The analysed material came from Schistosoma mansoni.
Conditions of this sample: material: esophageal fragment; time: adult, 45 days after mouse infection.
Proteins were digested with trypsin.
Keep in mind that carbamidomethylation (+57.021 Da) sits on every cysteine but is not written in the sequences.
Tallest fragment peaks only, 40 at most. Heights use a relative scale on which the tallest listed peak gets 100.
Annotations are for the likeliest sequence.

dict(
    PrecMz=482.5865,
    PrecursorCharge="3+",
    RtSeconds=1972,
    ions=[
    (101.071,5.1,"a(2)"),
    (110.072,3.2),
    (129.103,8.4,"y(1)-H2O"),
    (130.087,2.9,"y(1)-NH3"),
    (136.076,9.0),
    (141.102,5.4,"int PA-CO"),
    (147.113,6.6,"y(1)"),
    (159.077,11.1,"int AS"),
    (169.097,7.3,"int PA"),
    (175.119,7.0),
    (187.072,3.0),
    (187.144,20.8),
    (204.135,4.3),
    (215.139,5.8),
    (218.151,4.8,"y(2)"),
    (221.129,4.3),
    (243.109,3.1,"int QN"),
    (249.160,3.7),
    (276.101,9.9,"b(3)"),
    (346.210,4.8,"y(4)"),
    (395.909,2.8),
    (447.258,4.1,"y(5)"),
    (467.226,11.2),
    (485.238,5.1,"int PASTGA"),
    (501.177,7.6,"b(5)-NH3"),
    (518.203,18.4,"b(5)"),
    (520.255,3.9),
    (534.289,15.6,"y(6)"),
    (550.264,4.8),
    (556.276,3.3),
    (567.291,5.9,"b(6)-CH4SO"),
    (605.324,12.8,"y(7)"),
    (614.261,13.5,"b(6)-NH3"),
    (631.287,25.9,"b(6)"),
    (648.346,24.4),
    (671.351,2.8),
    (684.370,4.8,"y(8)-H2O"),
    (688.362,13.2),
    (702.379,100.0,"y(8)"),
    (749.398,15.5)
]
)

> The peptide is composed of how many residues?
15 amino acid residues.

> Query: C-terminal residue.
That is lysine (K).

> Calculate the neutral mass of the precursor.
Subtract 1.00728 from the m/z and multiply the result by 3: 1444.738 Da.

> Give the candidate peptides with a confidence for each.
GAM(ox)QNIIPASTGAAK
Assignment confidence: 99%
Also possible: nothing close

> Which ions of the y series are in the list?
y1, y2, y4, y5, y6, y7 and y8.